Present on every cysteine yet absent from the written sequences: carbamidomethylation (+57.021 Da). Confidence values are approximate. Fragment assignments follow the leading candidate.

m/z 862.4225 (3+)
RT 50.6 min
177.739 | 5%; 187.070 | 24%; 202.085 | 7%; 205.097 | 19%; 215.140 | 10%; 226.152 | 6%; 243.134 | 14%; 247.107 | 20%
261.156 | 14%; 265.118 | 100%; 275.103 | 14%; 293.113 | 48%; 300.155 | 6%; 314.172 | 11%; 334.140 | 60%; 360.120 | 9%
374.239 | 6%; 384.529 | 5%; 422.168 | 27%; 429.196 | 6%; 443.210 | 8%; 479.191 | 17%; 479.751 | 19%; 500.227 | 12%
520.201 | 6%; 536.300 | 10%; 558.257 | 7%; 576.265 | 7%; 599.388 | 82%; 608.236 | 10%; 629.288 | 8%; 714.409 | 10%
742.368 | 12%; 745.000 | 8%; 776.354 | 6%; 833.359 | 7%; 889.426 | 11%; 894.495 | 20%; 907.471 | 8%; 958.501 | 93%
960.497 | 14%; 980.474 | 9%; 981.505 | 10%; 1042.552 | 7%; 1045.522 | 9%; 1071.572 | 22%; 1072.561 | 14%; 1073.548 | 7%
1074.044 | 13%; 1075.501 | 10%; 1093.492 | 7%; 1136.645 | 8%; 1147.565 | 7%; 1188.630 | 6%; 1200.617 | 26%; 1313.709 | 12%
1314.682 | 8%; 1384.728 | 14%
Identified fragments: internal GE at 187.070, internal FG at 205.097, internal EI-CO at 215.140, internal EI at 243.134, y2 at 261.156, a2 at 265.118, b2-H2O at 275.103, b2 at 293.113, internal GEI at 300.155, internal IEA at 314.172, internal FGE at 334.140, internal PM[Oxidation]D at 360.120, y3 at 374.239, b3-H2O at 422.168, internal GEIE at 429.196, internal EIEA at 443.210, b4-H2O at 479.191, y8 2+ at 479.751, y9 2+ at 536.300, y5 at 599.388, b5-H2O at 608.236, y6 at 714.409, y8 at 958.501, y9 at 1071.572, y19 2+ at 1073.548, y19 2+ isotope at 1074.044, y10 at 1200.617, y11 at 1313.709, y12 at 1384.728
Likeliest peptide: EYFGEFGEIEAIELPM[Oxidation]DPKLNK [high]
Modified residues: oxidation on M16 | Formula: C118H177N25O38S | Theoretical neutral mass: 2584.2407 Da | Mass error: +1.9 ppm | Cleavages seen: 11 of 21 | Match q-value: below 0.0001 | Organism: Homo sapiens | Observed mass: 2584.246 Da | Order not shown by the fragments: E1-Y2, G4-E10, P15-M16, P18-K19, N21-K22

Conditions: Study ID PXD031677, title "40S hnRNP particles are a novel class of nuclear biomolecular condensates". The sample was prepared from Homo sapiens. Protein digestion was performed with trypsin.